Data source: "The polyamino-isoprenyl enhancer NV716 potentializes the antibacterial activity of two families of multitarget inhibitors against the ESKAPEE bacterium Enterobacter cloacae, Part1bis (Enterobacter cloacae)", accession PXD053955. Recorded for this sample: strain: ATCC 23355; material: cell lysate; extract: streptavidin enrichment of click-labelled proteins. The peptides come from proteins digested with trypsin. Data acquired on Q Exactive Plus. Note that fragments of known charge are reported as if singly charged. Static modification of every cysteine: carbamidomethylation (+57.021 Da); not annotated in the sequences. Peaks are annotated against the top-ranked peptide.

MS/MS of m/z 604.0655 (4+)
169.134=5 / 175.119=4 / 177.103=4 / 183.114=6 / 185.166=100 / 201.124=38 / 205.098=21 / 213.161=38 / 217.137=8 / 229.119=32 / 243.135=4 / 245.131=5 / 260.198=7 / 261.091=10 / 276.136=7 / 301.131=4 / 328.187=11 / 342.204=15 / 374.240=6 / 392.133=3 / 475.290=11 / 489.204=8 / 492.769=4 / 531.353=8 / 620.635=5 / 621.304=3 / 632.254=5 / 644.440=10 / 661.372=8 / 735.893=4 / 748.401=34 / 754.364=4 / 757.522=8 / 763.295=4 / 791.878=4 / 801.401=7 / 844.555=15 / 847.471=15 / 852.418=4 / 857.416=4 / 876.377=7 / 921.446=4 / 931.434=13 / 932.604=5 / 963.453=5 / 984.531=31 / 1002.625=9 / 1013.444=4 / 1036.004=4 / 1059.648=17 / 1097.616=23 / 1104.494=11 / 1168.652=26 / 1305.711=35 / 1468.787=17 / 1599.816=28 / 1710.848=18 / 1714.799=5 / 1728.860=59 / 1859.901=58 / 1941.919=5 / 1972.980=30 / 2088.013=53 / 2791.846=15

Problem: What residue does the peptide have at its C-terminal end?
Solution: Lysine [K].

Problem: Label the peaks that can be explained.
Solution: y2 260.198 | y3 374.240 | y4 475.290 | y5 661.372 | y6 748.401 | y7 847.471 | y8 984.531 | y8++ 492.769 | y9 1097.616 | y10 1168.652 | y11 1305.711 | y12 1468.787 | y13 1599.816 | y14 1728.860 | y15 1859.901 | y15+++ 620.635 | y16 1972.980 | y17 2088.013 | b2 213.161 | y14-H2O 1710.848 | y15-H2O++ 921.446 | y17-NH3++ 1036.004 | a2 185.166 | int(ID-CO) 201.124 | int(IM-CO) 217.137 | int(ID) 229.119 | int(IM) 245.131 | int(ME) 261.091 | int(YH) 301.131 | int(VID) 328.187 | int(IDI) 342.204 | int(MEM) 392.133 | int(DIME) 489.204

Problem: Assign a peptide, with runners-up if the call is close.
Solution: IVIDIMEMYHALHVSWTNLK (near certain)

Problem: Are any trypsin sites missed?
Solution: There are none.

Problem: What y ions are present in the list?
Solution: y2, y3, y4, y5, y6, y7, y8, y9, y10, y11, y12, y13, y14, y15, y16 and y17.